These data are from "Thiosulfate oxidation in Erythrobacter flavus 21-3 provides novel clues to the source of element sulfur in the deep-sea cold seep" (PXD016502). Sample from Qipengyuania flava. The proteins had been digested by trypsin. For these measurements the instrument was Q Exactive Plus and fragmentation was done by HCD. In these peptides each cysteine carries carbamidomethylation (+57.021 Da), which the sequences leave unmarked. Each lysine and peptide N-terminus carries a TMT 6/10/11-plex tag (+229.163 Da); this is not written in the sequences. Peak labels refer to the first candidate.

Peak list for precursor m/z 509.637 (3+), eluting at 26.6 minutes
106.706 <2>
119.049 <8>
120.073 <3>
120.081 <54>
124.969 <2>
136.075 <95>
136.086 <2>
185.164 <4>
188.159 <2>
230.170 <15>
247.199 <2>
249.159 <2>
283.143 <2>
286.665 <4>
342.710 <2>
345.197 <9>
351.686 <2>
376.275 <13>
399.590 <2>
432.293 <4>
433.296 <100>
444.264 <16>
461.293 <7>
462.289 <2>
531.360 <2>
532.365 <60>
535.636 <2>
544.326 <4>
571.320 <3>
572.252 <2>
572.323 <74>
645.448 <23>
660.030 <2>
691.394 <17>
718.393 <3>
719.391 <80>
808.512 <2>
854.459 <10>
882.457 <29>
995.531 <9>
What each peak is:
- imm. F, 120.081
- imm. Y, 136.075
- tag ion, 230.170
- b1, 345.197
- y1, 376.275
- y2, 433.296
- b2, 444.264
- y3, 532.365
- a3, 544.326
- b3, 572.323
- y4, 645.448
- a4, 691.394
- b4, 719.391
- y5, 808.512
- a5, 854.459
- b5, 882.457
- b6, 995.531
Candidates:
1. DVQFYLVGK - 0.99
Mods: only the fixed ones
Theoretical neutral mass: 1525.8910 Da
Share of listed intensity explained: 91%
Cleavages seen: 8 of 8
From protein: ATP synthase gamma chain (atpG, A0A3T1CK81)
Organism: Qipengyuania flava